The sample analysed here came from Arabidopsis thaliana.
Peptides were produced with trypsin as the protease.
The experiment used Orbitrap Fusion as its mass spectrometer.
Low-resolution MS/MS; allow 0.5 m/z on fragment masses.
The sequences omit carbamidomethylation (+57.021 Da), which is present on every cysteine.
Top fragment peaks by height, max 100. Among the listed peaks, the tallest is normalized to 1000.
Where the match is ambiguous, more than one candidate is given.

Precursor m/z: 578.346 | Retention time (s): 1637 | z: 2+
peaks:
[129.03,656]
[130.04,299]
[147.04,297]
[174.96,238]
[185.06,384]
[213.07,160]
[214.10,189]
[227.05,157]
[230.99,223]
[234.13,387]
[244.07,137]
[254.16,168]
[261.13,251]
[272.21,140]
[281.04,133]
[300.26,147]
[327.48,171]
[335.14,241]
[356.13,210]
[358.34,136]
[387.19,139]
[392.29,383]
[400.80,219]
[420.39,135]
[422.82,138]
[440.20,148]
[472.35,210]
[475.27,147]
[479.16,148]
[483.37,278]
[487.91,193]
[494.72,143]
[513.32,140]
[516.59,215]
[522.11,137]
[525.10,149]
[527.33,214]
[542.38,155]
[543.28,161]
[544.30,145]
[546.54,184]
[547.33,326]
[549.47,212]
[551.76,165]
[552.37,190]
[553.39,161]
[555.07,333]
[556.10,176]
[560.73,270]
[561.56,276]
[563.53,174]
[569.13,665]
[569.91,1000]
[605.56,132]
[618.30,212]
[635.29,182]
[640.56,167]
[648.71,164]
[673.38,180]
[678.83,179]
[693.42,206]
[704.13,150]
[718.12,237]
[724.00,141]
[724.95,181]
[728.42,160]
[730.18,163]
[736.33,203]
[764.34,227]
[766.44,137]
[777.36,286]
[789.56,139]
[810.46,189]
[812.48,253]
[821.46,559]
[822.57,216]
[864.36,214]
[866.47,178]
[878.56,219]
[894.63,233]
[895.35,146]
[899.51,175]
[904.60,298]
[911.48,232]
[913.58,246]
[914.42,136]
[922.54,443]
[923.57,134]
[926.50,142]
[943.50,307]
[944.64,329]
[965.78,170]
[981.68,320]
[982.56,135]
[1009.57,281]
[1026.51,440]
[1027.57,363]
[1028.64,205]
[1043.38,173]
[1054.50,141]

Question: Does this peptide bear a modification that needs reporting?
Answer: Nope.

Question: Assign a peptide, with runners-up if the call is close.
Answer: IVNRPLAGTSK - secure, 99%

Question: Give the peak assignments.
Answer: 129.03 [y1-18], 147.04 [y1], 185.06 [a2], 213.07 [b2], 234.13 [y2], 335.14 [y3], 392.29 [y4], 483.37 [b4], 569.13 [precursor-18(2+)], 673.38 [y7], 693.42 [b6], 812.48 [y8-17], 821.46 [b8], 822.57 [b8 M+1], 922.54 [b9], 923.57 [b9 M+1], 926.50 [y9-17], 943.50 [y9], 1009.57 [b10]

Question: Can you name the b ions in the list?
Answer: b2, b4, b6, b8, b9 and b10.

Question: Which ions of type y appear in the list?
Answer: y1, y2, y3, y4, y7 and y9.